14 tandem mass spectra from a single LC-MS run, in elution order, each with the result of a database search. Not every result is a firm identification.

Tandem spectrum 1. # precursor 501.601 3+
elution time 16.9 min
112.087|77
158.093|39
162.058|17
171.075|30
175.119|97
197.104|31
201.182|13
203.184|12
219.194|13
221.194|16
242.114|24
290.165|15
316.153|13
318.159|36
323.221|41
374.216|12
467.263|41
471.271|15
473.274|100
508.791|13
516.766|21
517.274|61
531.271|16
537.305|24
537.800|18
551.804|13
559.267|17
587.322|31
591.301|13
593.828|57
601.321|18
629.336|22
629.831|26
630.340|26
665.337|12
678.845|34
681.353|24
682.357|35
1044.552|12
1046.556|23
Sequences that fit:
#1 [iTRAQ8plex]-EEAPGVSGPAGAR picked at isotope +1 (possible)
Neutral mass: 1501.781 Da (M+1 peak)
Annotated peaks: imm. R-NH3 112.087, y1-NH3 158.093, y1 175.119, y4 374.216, y5 471.271

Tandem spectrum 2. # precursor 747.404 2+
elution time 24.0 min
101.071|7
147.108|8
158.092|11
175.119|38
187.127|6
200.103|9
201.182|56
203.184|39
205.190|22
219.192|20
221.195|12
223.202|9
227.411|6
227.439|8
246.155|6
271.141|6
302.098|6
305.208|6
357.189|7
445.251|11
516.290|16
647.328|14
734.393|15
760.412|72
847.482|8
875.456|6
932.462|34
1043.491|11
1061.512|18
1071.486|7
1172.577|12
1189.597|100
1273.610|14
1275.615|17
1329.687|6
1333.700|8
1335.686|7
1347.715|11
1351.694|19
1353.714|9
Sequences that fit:
#1 [iTRAQ8plex]-KEGDLMAAQAR (probable)
#2 K[iTRAQ8plex]EGDLMAAQAR (unlikely)
These differ only in where the modification sits.
Mods: an iTRAQ 8-plex tag on the N-terminus | Neutral mass: 1492.793 Da
Annotated peaks, taking the likeliest candidate: imm. Q 101.071, y1-NH3 158.092, y1 175.119, y2 246.155, int. AAQ 271.141, int. EGD 302.098, y3-NH3 357.189, y4 445.251, y5 516.290, y6 647.328, b4 734.393, y7 760.412, b5 847.482, y9 932.462, y10-H2O 1043.491, y10 1061.512

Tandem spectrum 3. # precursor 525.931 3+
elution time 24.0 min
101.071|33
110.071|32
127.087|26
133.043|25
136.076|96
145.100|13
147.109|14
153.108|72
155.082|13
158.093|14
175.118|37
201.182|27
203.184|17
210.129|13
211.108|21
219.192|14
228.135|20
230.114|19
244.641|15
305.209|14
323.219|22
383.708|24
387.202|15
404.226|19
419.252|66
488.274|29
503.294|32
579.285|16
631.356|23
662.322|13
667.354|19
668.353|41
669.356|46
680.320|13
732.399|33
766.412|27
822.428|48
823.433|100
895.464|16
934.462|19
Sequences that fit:
#1 [iTRAQ8plex]-NC[Carbamidomethyl]TYTQVQTR picked at isotope +1 (confident)
Mods: an iTRAQ 8-plex tag on the N-terminus and carbamidomethylation on C2 | Neutral mass: 1574.771 Da (M+1 peak)
Annotated peaks: imm. Q 101.071, imm. C(cam) 133.043, imm. Y 136.076, y1-NH3 158.093, y1 175.118, y3-NH3 387.202, y3 404.226, b1 419.252, y4 503.294, b2 579.285, y5 631.356, b3-H2O 662.322, y6 732.399, y7 895.464

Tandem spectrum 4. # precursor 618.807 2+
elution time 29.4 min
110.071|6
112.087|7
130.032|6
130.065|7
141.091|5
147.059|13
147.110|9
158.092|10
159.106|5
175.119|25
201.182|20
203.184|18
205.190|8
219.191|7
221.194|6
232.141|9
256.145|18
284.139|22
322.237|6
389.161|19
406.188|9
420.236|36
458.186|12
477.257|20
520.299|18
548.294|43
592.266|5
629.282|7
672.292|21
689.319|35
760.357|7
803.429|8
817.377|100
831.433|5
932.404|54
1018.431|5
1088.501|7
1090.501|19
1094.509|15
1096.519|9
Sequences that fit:
#1 [iTRAQ8plex]-DGAPWC[Propionamide]GR (probable)
Mods: an iTRAQ 8-plex tag on the N-terminus and propionamide on C6 | Neutral mass: 1235.599 Da
Annotated peaks: imm. R-NH3 112.087, y1-NH3 158.092, y1 175.119, y2 232.141, int. PW-CO 256.145, int. PW 284.139, y3-NH3 389.161, y3 406.188, b1 420.236, int. PWC[Propionamide] 458.186, b2 477.257, a3 520.299, b3 548.294, y4 592.266, y5-NH3 672.292, y5 689.319, y6 760.357, a5 803.429, y7 817.377, b5 831.433

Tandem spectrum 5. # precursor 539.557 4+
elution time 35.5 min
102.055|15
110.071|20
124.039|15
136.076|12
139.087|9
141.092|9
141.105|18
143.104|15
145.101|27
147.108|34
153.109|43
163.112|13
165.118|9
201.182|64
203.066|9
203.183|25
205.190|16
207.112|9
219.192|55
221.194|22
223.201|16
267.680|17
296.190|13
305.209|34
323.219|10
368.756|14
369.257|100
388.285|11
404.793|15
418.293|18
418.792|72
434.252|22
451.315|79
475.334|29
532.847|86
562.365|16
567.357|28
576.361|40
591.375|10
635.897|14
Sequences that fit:
#1 [iTRAQ8plex]-K[iTRAQ8plex]VLDSFSN[Deamidated]GM[Oxidation]K[iTRAQ8plex] (probable)
Mods: an iTRAQ 8-plex tag on the N-terminus, an iTRAQ 8-plex tag on K1, deamidation on N8, oxidation on M10 and an iTRAQ 8-plex tag on K11 | Neutral mass: 2154.199 Da
Annotated peaks: whole tag 305.209, b1(2+) 369.257, b2(2+) 418.792, y1 451.315, b3(2+) 475.334, b4(2+) 532.847, b5-H2O(2+) 567.357, b5(2+) 576.361, y3-CH4SO 591.375

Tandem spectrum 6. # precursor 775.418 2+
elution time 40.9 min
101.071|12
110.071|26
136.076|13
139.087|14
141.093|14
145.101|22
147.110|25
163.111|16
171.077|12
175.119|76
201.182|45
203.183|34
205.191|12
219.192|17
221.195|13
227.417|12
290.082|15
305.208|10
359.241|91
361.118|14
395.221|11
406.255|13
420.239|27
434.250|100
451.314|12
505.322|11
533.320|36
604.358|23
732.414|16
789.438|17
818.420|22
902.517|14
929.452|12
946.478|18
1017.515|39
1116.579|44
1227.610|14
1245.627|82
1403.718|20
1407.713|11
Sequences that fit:
#1 [iTRAQ8plex]-EVAQGLC[Propionamide]DAIR (likely)
Neutral mass: 1548.821 Da
Annotated peaks: imm. Q 101.071, y1 175.119, int. C[Propionamide]D 290.082, y3 359.241, int. C[Propionamide]DA 361.118, a1 406.255, b1 434.250, a2 505.322, b2 533.320, b3 604.358, b4 732.414, b5 789.438, y7 818.420, b6 902.517, y8-NH3 929.452, y8 946.478, y9 1017.515, y10 1116.579, b9-NH3 1245.627

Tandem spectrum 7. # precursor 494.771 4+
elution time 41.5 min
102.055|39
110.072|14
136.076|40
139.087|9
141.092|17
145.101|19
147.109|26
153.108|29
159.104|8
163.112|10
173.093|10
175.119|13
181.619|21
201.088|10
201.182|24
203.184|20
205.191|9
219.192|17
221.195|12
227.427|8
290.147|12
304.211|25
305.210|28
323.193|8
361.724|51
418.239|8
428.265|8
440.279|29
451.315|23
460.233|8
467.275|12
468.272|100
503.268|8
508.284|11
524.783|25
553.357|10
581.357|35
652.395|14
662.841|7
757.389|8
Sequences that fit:
#1 [iTRAQ8plex]-YLAEFATGN[Ammonia-loss]DRK[iTRAQ8plex] (likely)
Neutral mass: 1975.055 Da
Annotated peaks: imm. E 102.055, imm. Y 136.076, int. AT 173.093, int. AE 201.088, y2(2+) 304.211, whole tag 305.210, y3(2+) 361.724, a1 440.279, y1 451.315, b1 468.272, y7(2+) 524.783, a2 553.357, b2 581.357, b3 652.395, y9(2+) 662.841

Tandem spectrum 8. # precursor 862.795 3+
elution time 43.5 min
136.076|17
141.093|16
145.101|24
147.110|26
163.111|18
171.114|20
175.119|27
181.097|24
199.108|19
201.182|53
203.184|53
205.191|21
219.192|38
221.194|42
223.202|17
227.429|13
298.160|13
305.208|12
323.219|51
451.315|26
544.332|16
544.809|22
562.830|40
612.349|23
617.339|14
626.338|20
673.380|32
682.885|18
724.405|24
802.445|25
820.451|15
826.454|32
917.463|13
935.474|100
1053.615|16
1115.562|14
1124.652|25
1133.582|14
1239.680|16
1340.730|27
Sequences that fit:
#1 [iTRAQ8plex]-Q[Ammonia-loss]K[iTRAQ8plex]EFDPTITDASLSLSSR (possible)
Neutral mass: 2585.363 Da
Annotated peaks: y1 175.119, b4(2+) 562.830, y8-H2O 802.445, y8 820.451, b9(2+) 826.454, y9-H2O 917.463, y9 935.474, b4 1124.652, b5 1239.680

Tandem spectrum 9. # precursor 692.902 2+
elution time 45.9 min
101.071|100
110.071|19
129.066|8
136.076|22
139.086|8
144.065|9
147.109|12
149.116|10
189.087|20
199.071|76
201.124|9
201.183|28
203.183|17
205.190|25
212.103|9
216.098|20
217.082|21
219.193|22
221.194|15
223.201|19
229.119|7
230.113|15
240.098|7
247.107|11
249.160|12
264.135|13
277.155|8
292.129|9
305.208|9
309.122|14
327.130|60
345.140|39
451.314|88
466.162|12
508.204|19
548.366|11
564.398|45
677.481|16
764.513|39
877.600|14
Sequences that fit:
#1 DTQYLSLIK[iTRAQ8plex] (confident)
Mods: an iTRAQ 8-plex tag on K9 | Neutral mass: 1383.789 Da
Annotated peaks: imm. Q 101.071, imm. Y 136.076, a2 189.087, b2-H2O 199.071, int. LS 201.124, int. TQ-H2O 212.103, b2 217.082, int. TQ 230.113, int. YL-CO 249.160, int. QY-CO 264.135, int. YL 277.155, int. QY 292.129, b3-H2O 327.130, b3 345.140, y1 451.314, b4 508.204, y2 564.398, y3 677.481, y4 764.513, y5 877.600

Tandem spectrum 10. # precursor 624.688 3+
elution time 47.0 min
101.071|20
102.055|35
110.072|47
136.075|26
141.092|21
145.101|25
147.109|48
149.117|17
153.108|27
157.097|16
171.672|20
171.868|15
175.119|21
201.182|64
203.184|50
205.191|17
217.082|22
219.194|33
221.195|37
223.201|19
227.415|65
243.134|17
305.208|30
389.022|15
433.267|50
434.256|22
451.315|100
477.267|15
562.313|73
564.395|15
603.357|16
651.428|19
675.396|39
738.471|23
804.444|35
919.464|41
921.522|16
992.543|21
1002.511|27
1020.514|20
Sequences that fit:
#1 [iTRAQ8plex]-QELEDTISSLK[iTRAQ8plex] picked at isotope +1 (confident)
Mods: an iTRAQ 8-plex tag on the N-terminus and an iTRAQ 8-plex tag on K11 | Neutral mass: 1871.042 Da (M+1 peak)
Annotated peaks: imm. Q 101.071, imm. E 102.055, b1 433.267, y1 451.315, b2 562.313, y2 564.395, y3 651.428, b3 675.396, y4 738.471, b4 804.444, b5 919.464, b6-H2O 1002.511, b6 1020.514

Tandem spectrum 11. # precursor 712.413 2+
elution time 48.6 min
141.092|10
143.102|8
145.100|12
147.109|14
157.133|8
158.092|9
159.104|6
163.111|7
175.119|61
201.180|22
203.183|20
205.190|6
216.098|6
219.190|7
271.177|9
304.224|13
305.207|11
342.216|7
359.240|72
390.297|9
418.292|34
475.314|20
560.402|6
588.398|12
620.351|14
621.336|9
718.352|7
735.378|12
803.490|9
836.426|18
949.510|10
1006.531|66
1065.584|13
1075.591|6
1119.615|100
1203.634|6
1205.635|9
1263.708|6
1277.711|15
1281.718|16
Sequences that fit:
#1 [iTRAQ8plex]-LGLTNFN[Deamidated]AIR (confident)
Mods: an iTRAQ 8-plex tag on the N-terminus and deamidation on N7 | Neutral mass: 1422.811 Da
Annotated peaks: y1-NH3 158.092, y1 175.119, int. TN 216.098, y2-NH3 271.177, y3-NH3 342.216, y3 359.240, a1 390.297, b1 418.292, b2 475.314, a3 560.402, b3 588.398, y5 621.336, y6-NH3 718.352, y6 735.378, b5 803.490, y7 836.426, y8 949.510, y9 1006.531, b7 1065.584

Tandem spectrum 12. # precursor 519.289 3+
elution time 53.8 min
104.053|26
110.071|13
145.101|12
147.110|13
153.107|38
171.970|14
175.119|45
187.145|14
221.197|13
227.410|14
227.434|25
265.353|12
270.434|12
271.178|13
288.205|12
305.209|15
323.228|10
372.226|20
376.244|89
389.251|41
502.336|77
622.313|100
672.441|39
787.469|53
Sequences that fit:
#1 [iTRAQ8plex]-AMDFN[Deamidated]GILTIR (probable)
Mods: an iTRAQ 8-plex tag on the N-terminus and deamidation on N5 | Neutral mass: 1554.845 Da
Annotated peaks: imm. M 104.053, y1 175.119, y2-NH3 271.178, y2 288.205, y3-NH3 372.226, b1 376.244, y3 389.251, y4 502.336, b3 622.313, y6 672.441, y7 787.469

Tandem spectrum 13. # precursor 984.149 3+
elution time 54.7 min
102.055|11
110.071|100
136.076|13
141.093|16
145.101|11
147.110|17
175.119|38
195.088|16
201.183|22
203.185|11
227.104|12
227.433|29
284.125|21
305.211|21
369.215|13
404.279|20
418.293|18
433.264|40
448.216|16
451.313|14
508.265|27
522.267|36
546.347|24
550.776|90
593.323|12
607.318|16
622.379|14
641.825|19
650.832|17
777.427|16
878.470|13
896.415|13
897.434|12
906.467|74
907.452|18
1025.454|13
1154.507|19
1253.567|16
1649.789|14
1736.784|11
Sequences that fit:
#1 [iTRAQ8plex]-QLC[Carbamidomethyl]AEHGISPEGIVEEFATEGTDR picked at isotope +1 (confident)
Mods: an iTRAQ 8-plex tag on the N-terminus and carbamidomethylation on C3 | Neutral mass: 2949.425 Da (M+1 peak)
Annotated peaks: imm. E 102.055, imm. H 110.071, y1 175.119, int. HG 195.088, int. PE 227.104, int. PEG 284.125, whole tag 305.211, b1 433.264, y4 448.216, b6(2+) 522.267, b2 546.347, b7(2+) 550.776, b8(2+) 607.318, b9-H2O(2+) 641.825, b9(2+) 650.832, b4 777.427, a5 878.470, y8 896.415, b5 906.467, y9 1025.454, y10 1154.507, y11 1253.567, y15 1649.789, y16 1736.784

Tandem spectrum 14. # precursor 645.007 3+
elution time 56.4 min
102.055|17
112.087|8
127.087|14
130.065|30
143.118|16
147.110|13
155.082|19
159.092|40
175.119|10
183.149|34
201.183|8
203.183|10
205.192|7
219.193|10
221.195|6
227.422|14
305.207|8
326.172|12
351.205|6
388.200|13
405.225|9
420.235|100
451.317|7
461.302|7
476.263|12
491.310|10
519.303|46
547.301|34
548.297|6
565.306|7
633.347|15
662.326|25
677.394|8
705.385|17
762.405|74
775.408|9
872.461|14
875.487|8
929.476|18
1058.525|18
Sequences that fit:
#1 [iTRAQ8plex]-DVWGIEGPIDAAFT[Dehydrated]R (probable)
Mods: an iTRAQ 8-plex tag on the N-terminus and dehydration on T14 | Neutral mass: 1931.999 Da
Annotated peaks: imm. E 102.055, imm. R-NH3 112.087, int. GP-CO 127.087, int. GP 155.082, imm. W 159.092, y1 175.119, int. PID 326.172, y3-NH3 388.200, y3 405.225, b1 420.235, y4 476.263, a2 491.310, b2 519.303, y5 547.301, y6 662.326, a3 677.394, b3 705.385, b4 762.405, y7 775.408, y8 872.461, b5 875.487, y9 929.476, y10 1058.525

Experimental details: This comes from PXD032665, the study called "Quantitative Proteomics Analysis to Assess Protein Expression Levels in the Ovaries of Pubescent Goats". In terms of species, the sample is from Capra hircus. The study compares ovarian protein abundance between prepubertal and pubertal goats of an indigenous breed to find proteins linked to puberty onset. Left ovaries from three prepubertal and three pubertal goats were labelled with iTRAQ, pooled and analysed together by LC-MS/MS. The sample: strain: Anhui white goat; material: ovary; itraq mix: prepubertal and pubertal ovaries. Protease used: trypsin. The measurements were made on Q Exactive HF.